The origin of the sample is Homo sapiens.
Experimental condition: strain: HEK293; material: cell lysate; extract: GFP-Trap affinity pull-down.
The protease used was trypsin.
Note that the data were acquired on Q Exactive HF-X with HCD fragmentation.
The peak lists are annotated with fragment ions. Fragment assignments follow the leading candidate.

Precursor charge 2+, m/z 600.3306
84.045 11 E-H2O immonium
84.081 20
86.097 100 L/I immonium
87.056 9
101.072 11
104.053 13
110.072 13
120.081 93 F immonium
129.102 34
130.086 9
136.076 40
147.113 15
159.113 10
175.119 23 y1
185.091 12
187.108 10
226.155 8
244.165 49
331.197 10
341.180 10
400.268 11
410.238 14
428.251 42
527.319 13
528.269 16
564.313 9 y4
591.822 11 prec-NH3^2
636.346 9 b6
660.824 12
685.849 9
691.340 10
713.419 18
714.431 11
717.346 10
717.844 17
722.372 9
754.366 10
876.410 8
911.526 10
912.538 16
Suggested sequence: RLPGPDELFR - low
Precursor neutral mass: 1198.647 Da